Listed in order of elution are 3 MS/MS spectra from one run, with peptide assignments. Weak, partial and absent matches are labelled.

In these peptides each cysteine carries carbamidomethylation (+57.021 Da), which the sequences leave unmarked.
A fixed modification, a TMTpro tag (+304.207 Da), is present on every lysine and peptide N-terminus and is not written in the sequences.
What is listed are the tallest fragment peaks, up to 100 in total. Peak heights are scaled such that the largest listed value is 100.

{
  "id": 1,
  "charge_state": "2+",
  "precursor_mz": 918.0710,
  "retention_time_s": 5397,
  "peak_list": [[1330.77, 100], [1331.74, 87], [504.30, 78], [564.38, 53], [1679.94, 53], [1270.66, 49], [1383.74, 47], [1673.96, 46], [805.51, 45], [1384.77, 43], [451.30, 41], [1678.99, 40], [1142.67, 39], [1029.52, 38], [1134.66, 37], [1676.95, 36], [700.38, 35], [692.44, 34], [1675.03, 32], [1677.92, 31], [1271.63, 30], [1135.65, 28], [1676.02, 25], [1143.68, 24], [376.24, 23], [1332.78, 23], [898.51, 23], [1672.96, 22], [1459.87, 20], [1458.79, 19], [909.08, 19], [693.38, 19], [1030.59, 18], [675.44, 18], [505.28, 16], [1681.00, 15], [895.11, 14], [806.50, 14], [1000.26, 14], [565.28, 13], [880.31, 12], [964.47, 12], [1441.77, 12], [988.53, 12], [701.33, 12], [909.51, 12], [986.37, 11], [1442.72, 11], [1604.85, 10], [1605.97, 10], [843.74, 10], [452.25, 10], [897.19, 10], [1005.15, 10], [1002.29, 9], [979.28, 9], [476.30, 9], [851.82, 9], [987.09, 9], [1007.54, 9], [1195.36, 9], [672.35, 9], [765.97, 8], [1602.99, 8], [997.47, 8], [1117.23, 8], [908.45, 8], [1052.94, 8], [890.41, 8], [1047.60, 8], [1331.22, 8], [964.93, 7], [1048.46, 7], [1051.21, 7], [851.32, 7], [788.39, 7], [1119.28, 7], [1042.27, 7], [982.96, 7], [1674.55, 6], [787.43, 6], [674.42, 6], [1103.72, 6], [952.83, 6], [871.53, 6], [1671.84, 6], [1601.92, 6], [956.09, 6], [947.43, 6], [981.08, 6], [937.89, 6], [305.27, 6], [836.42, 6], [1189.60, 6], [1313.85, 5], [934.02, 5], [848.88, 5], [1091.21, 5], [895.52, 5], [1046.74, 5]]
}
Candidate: AQPVSEILQLK with an M+1 precursor (99%)
Modifications: only the fixed ones
Bond coverage: 8 of 10
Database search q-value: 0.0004
Neutral mass: 1834.127 Da (M+1 peak)
Interpreted peaks: b1 = 376.24, y1 = 451.30, y1 M+1 = 452.25, a2 = 476.30, b2 = 504.30, b2 M+1 = 505.28, y2 = 564.38, y2 M+1 = 565.28, a4 = 672.35, y3-H2O = 674.42, y3-NH3 = 675.44, y3 = 692.44, y3 M+1 = 693.38, b4 = 700.38, b4 M+1 = 701.33, b5 = 787.43, y4 = 805.51, y4 M+1 = 806.50, b6-H2O = 898.51, parent-H2O(2+) = 908.45, b7 = 1029.52, y6 = 1047.60, y7 = 1134.66, y7 M+1 = 1135.65, b8 = 1142.67, b8 M+1 = 1143.68, b9 = 1270.66, b9 M+1 = 1271.63, y9-NH3 = 1313.85, y9 = 1330.77, b10 = 1383.74, b10 M+1 = 1384.77, y10 = 1458.79, y10 M+1 = 1459.87

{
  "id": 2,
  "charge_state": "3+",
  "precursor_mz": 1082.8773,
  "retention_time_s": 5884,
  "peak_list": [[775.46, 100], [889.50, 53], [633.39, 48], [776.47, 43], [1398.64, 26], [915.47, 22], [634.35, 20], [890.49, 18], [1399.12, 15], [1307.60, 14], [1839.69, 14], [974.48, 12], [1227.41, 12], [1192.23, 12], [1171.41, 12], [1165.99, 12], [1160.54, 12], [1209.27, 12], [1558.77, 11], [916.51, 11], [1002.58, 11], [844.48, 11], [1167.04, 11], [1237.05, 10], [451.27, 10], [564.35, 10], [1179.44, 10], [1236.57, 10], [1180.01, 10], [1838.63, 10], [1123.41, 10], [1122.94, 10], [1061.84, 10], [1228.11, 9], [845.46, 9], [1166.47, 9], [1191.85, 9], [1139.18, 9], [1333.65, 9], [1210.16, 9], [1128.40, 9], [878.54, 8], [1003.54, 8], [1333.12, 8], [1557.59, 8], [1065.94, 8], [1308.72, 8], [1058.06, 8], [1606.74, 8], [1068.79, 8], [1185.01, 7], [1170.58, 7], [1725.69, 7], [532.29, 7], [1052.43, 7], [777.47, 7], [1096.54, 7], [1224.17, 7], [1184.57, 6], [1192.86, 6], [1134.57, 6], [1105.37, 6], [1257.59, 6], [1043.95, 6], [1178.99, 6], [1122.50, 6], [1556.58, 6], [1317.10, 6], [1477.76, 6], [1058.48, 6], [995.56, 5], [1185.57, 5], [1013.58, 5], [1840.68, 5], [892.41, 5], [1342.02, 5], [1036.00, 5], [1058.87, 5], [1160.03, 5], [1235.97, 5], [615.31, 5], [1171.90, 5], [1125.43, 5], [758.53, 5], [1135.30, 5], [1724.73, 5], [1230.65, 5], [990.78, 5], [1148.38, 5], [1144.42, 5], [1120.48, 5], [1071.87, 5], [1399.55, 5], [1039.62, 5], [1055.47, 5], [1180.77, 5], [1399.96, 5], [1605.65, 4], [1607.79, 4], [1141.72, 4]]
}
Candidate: NLTPNAPNMCGMYCSDLLNPNLK with an M+1 precursor (90%)
Modifications: only the fixed ones
Bond coverage: 14 of 22
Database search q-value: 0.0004
Neutral mass: 3245.610 Da (M+1 peak)
Interpreted peaks: y1 = 451.27, b2 = 532.29, y2 = 564.35, b3-H2O = 615.31, b3 = 633.39, b3 M+1 = 634.35, y4-NH3 = 758.53, y4 = 775.46, y4 M+1 = 776.47, b5 = 844.48, y5 = 889.50, y5 M+1 = 890.49, b6 = 915.47, b6 M+1 = 916.51, y6 = 1002.58, y6 M+1 = 1003.54, b16(2+) = 1065.94, b17(2+) = 1122.94, y17(2+) = 1165.99, b18(2+) = 1179.44, y8 = 1230.65, b19(2+) = 1235.97, b9 = 1257.59, y20(2+) = 1307.60, b22(2+) = 1398.64, y10 = 1477.76, b12 = 1605.65

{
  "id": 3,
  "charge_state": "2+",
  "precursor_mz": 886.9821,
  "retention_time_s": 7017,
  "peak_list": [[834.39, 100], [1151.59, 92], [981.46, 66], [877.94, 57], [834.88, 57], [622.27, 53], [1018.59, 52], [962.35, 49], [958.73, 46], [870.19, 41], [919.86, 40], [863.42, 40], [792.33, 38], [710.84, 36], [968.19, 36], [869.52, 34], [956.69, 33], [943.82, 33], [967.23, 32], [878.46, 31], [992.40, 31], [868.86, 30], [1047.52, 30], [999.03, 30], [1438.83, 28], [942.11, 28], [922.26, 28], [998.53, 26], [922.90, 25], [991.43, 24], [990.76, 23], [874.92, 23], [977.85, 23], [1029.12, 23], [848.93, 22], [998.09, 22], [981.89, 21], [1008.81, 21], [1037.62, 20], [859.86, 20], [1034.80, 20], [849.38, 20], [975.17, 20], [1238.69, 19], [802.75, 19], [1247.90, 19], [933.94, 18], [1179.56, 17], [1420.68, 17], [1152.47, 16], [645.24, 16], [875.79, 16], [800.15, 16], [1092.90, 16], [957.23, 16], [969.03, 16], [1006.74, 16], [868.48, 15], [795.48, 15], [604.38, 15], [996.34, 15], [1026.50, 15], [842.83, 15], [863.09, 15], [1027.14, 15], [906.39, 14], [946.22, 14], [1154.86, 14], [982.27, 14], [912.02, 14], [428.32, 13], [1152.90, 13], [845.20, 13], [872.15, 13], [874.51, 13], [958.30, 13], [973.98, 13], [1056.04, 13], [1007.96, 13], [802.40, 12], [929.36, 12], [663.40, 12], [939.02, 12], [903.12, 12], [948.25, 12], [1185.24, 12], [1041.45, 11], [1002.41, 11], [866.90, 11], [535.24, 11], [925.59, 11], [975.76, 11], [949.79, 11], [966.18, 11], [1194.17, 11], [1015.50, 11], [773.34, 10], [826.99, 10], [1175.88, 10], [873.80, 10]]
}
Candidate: FSLESLGISSLQTS (45%)
Neutral mass: 1771.950 Da
Interpreted peaks: y5 = 535.24, y6 = 622.27, y8 = 792.33, b5 = 868.48, parent-H2O(2+) = 877.94, b6 = 981.46, y10 = 992.40, b8 = 1151.59, b8 M+1 = 1152.47, b9 = 1238.69, b11 = 1438.83

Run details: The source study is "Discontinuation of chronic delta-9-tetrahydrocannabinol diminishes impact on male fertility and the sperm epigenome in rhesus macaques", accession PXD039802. The material is from Macaca mulatta. The sample: run type: fraction series; material: seminal fluid; mixed conditions: pre-THC, moderate THC, heavy THC and post-discontinuation samples plus pooled reference. The digesting enzyme was trypsin. Instrument: Orbitrap Fusion. Fragment m/z values are accurate only to about 0.5.